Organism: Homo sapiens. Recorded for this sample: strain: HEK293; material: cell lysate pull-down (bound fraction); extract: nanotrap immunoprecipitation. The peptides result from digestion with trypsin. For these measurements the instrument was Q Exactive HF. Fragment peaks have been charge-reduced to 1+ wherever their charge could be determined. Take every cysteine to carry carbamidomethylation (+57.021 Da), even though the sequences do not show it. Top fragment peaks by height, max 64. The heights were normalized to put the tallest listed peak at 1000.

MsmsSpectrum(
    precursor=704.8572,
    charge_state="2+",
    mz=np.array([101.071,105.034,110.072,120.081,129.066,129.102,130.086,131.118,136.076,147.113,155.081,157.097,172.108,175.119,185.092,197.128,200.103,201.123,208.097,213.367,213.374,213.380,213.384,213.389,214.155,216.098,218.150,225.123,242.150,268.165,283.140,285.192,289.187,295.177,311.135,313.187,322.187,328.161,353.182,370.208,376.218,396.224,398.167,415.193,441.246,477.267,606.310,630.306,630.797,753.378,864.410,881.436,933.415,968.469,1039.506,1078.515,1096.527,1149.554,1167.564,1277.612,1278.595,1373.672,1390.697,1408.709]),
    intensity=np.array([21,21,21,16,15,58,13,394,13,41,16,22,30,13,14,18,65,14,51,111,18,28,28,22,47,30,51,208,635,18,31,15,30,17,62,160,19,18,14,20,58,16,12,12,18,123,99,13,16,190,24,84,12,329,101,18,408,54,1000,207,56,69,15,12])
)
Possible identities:
#1 LQAGASQFETSAAK: 0.99
Elemental formula: C60H97N17O22 | Precursor mass error: +0.3 ppm | Intensity explained: 80% | Bonds covered: 12 of 13 | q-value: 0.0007 | Cleavage: one end was not made by the enzyme | Order not fixed by the main ion series: L1-Q2
Explained peaks: 101.07 [Imm-Q]; 120.08 [Imm-F]; 129.07 [int AG]; 129.10 [y1-H2O]; 130.09 [y1-NH3]; 147.11 [y1]; 172.11 [int QA-CO]; 200.10 [int QA]; 201.12 [y2-NH3]; 214.16 [a2]; 216.10 [int SQ]; 218.15 [y2]; 225.12 [b2-NH3]; 242.15 [b2]; 285.19 [a3]; 289.19 [y3]; 295.18 [b3-H2O]; 313.19 [b3]; 328.16 [int QAGA]; 353.18 [b4-NH3]; 370.21 [b4]; 376.22 [y4]; 441.25 [b5]; 477.27 [y5]; 606.31 [y6]; 753.38 [y7]; 864.41 [y8-NH3]; 881.44 [y8]; 968.47 [y9]; 1039.51 [y10]; 1078.52 [y11-H2O]; 1096.53 [y11]; 1149.55 [y12-H2O]; 1167.56 [y12]; 1277.61 [y13-H2O]; 1278.60 [y13-NH3]; 1408.71 [precursor]